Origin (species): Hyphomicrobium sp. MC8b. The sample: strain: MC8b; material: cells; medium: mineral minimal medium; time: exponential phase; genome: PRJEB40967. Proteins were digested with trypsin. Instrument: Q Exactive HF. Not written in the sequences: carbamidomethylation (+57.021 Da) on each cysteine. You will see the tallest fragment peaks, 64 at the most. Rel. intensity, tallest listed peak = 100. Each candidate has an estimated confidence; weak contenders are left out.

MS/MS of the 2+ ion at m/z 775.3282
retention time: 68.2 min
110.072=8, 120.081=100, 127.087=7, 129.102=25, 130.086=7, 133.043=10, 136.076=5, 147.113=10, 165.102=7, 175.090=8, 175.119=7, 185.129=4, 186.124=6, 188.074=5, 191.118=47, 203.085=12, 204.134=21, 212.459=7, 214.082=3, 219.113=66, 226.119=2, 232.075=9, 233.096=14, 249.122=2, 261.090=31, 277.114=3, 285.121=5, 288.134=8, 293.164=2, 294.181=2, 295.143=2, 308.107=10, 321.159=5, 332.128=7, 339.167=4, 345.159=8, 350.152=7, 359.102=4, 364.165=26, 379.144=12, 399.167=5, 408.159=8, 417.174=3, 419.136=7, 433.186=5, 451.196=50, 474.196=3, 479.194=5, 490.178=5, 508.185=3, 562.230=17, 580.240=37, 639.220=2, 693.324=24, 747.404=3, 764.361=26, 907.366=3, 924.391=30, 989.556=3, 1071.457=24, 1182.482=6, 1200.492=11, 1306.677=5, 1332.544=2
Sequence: FAMEFCAIESCGK (prob. 99%)
Formula: C66H100N16O21S3
Calculated monoisotopic mass: 1548.6411 Da
Error: +0.5 ppm
Share of listed intensity explained: 84%
Cleavages seen: 11 of 12
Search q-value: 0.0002
Measured neutral mass: 1548.642 Da
Stretches of unproven order: F1-A2
Ions assigned: y1 = 147.113, y2 = 204.134, y3 = 364.165, y4 = 451.196, y5 = 580.240, y6 = 693.324, y7 = 764.361, y8 = 924.391, y9 = 1071.457, y10 = 1200.492, b2 = 219.113, b3 = 350.152, b4 = 479.194, y1-H2O = 129.102, y1-NH3 = 130.086, y2-H2O = 186.124, y4-H2O = 433.186, y5-H2O = 562.230, y8-NH3 = 907.366, y10-H2O = 1182.482, a2 = 191.118, int. AM-CO = 175.090, int. AI = 185.129, int. AM = 203.085, int. CA = 232.075, int. ME-CO = 233.096, int. ME = 261.090, int. FC = 308.107, int. AME = 332.128, int. CAI = 345.159, int. FCA = 379.144, int. MEF = 408.159, int. EFCA = 508.185, Imm-F = 120.081, Imm-C(cam) = 133.043